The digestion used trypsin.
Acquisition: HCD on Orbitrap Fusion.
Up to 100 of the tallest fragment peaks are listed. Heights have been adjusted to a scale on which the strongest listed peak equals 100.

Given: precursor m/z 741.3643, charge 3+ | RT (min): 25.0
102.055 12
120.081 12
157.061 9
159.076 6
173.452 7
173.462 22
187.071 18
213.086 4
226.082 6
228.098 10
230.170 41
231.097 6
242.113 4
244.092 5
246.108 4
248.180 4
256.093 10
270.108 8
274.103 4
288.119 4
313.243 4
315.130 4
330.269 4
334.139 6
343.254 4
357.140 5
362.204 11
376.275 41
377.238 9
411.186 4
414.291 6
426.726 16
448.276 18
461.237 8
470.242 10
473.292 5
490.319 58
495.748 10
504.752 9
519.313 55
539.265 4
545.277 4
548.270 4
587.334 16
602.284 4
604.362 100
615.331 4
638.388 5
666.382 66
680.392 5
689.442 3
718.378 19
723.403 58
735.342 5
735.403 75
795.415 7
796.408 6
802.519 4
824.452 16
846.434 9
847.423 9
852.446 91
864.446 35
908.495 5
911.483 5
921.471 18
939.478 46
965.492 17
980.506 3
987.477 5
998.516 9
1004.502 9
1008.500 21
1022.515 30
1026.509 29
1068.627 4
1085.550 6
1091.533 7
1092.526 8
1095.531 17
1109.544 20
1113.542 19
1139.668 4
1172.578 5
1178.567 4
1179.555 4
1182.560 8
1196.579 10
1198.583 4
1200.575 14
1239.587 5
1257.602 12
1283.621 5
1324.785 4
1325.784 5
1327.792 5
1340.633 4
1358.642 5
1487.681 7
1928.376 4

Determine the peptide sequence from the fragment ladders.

The 3+ precursor ion, m/z 741.3643, has neutral mass 2221.071 Da.

y ions read from the C-terminal end; the starting point is water plus a proton (19.018):
y1 376.275: +357.257 = K(+229.16)
y2 490.319: +114.044 = N
y3 604.362: +114.043 = N
y4 735.403: +131.041 = M
y5 864.446: +129.043 = E
y6 965.492: +101.046 = T
y7 1022.515: +57.023 = G
y8 1109.544: +87.029 = S
y9 1196.579: +87.035 = S
y10 1283.621: +87.042 = S
Subtracting the last y ion from MH+: 938.46 = a gap that this step does not resolve

The b series goes from the N-terminus, and its starting value is a proton (1.007):
b1 377.238: +376.231 = F with the terminal +229.16
b2 448.276: +71.038 = A
b3 519.313: +71.037 = A
b4 666.382: +147.069 = F
b5 723.403: +57.021 = G
b6 852.446: +129.043 = E
b7 939.478: +87.032 = S
b8 1026.509: +87.031 = S
b9 1113.542: +87.033 = S
b10 1200.575: +87.033 = S
b11 1257.602: +57.027 = G
b12 1358.642: +101.040 = T
b13 1487.681: +129.039 = E

With a calculated mass of 2221.073 Da, (+229.16)-FAAFGESSSSGTEMNNK(+229.16) is the matched peptide.

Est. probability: 99%
Marked peaks: {"102.055": "immonium E", "120.081": "immonium F", "159.076": "int(GT)", "187.071": "int(GE)", "213.086": "int(TE-H2O)", "228.098": "int(SGT-H2O)", "230.170": "intact tag", "231.097": "int(TE)", "246.108": "int(SGT)", "256.093": "int(GES-H2O)", "270.108": "int(GTE-H2O)", "274.103": "int(GES)", "288.119": "int(GTE)", "334.139": "int(FGE)", "376.275": "y(1)", "377.238": "b(1)", "448.276": "b(2)", "473.292": "y(2)-NH3", "490.319": "y(2)", "519.313": "b(3)", "587.334": "y(3)-NH3", "604.362": "y(3)", "638.388": "a(4)", "666.382": "b(4)", "718.378": "y(4)-NH3", "723.403": "b(5)", "735.403": "y(4)", "824.452": "a(6)", "846.434": "y(5)-H2O", "847.423": "y(5)-NH3", "852.446": "b(6)", "864.446": "y(5)", "911.483": "a(7)", "921.471": "b(7)-H2O", "939.478": "b(7)", "965.492": "y(6)", "998.516": "a(8)", "1004.502": "y(7)-H2O", "1008.500": "b(8)-H2O", "1022.515": "y(7)", "1026.509": "b(8)", "1085.550": "a(9)", "1091.533": "y(8)-H2O", "1092.526": "y(8)-NH3", "1095.531": "b(9)-H2O", "1109.544": "y(8)", "1113.542": "b(9)", "1172.578": "a(10)", "1178.567": "y(9)-H2O", "1179.555": "y(9)-NH3", "1182.560": "b(10)-H2O", "1196.579": "y(9)", "1200.575": "b(10)", "1239.587": "b(11)-H2O", "1257.602": "b(11)", "1283.621": "y(10)", "1340.633": "b(12)-H2O", "1358.642": "b(12)", "1487.681": "b(13)"}